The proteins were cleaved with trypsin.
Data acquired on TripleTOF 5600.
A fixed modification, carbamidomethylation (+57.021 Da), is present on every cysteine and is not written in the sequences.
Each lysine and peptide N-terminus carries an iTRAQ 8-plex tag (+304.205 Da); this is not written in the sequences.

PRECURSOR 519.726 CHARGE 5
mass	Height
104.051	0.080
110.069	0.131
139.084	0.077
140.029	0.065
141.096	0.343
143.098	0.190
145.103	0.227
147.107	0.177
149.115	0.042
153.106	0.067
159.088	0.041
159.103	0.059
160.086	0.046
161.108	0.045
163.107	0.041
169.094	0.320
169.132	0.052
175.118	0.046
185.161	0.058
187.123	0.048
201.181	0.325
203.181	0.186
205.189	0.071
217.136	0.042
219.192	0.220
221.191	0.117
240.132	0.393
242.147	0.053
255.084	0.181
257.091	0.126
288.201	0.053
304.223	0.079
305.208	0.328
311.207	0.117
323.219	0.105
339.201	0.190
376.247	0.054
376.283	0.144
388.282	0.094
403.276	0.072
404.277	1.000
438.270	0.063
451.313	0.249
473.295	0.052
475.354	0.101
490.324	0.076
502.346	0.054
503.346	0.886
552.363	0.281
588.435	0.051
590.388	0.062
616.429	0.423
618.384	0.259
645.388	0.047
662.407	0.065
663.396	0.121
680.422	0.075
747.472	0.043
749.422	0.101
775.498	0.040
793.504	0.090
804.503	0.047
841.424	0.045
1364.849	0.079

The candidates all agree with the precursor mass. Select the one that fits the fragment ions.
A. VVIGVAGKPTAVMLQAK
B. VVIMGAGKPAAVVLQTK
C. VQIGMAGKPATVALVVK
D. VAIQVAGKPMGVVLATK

Chosen: B (VVIMGAGKPAAVVLQTK).

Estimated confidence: high, 99%
Fragment annotation: 104.051 -> imm. M, 169.094 -> PA internal, 240.132 -> PAA internal, 242.147 -> LQ internal, 305.208 -> intact tag, 339.201 -> PAAV internal, 376.283 -> a1+, 404.277 -> b1+, 438.270 -> y5-NH3++, 451.313 -> y1+, 475.354 -> a2+, 490.324 -> GK internal, 503.346 -> b2+, 552.363 -> y2+, 588.435 -> a3+, 616.429 -> b3+, 618.384 -> GAGK internal, 662.407 -> y3-H2O+, 663.396 -> y3-NH3+, 680.422 -> y3+, 747.472 -> b4+, 775.498 -> y4-H2O+, 793.504 -> y4+, 804.503 -> b5+, 1364.849 -> b8+